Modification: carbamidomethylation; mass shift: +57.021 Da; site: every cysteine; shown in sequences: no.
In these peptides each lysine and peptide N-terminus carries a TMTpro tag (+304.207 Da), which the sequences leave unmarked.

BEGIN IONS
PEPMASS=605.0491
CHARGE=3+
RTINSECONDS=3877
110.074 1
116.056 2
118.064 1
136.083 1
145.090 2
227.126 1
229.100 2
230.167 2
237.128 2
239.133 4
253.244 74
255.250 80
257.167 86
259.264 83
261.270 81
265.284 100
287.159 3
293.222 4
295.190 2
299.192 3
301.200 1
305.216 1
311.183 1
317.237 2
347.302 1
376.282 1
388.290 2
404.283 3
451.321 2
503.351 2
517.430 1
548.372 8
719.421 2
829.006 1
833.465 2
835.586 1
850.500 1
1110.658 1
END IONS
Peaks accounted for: 451.32 = y1 | 548.37 = y2 | 404.28 = b1 | 503.35 = b2 | 719.42 = b4 | 833.47 = b6 | 376.28 = a1 | 305.22 = cleaved tag
Leading candidate: VVSEGGKPK, 90%
PTMs: only the fixed ones
Matched intensity: 4%
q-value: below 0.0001
Measured neutral mass: 1812.125 Da
Order taken from the database: S3-E4

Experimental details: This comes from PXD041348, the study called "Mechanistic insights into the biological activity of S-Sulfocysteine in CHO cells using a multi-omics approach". The sample was obtained from Cricetulus griseus. Sample conditions: run type: fraction series; strain: CHO-K1 GS; material: cells; extract: tryptic peptides, high pH reversed-phase fraction; fraction: fraction 4. Digest: trypsin. The experiment used timsTOF Pro as its mass spectrometer.